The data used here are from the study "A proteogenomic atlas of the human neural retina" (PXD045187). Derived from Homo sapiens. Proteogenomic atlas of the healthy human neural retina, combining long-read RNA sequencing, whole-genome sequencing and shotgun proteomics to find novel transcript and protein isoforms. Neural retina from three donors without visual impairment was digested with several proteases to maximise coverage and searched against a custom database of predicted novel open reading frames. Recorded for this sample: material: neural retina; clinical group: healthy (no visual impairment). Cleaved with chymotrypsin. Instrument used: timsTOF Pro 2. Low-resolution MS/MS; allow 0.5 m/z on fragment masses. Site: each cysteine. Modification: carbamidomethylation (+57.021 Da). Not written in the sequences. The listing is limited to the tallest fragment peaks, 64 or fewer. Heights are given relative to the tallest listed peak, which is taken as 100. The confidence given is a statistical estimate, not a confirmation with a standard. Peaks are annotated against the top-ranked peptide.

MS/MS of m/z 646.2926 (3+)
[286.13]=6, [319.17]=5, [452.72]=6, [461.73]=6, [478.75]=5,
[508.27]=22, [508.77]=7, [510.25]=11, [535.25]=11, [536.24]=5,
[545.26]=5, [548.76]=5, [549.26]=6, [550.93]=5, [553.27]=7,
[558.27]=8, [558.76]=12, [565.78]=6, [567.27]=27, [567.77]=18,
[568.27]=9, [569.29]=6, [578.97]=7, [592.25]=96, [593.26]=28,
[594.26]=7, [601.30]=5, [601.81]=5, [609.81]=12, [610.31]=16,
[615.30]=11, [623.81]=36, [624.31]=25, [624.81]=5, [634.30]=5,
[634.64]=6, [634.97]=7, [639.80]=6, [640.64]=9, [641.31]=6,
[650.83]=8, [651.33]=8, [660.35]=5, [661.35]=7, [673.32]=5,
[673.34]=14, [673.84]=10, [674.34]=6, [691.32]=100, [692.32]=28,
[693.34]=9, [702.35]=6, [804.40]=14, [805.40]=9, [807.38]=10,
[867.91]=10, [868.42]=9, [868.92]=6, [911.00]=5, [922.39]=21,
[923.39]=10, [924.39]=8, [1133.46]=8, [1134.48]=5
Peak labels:
319.17  y2 +HY
535.25  y4 +SE
592.25  y5 +G
691.32  y6 +V
804.40  y7 +I
508.27  y9 2+ +PN
565.78  y10 2+ +D
867.91  y15 2+
660.35  b6
807.38  b7 +M(+15.99)
922.39  b8 +D
461.73  b8 2+
510.25  b9 2+ +P
1133.46  b10 +N
567.27  b10 2+
623.81  b11 2+ +I
286.13  b3-H2O
452.72  b8-H2O 2+
558.27  b10-H2O 2+
673.34  b12 2+ or y6-H2O
640.64  precursor-H2O 3+
536.24  y4 13C
593.26  y5 13C
692.32  y6 13C
805.40  y7 13C
923.39  b8 13C
1134.48  b10 13C
Rank 1: DSTSRIM(+15.99)DPNIVGSEHY
Match confidence: 99%
Theoretical neutral mass: 1935.8633 Da
Mass error: -3.8 ppm
Share of listed intensity explained: 64%
From protein: ATP synthase F(1) complex subunit beta, mitochondrial (ATP5F1B, P06576)
Protein positions: 402-418
Observed mass: 1935.856 Da
Order not shown by the fragments: D1-S2, T3-I6, S14-E15, H16-Y17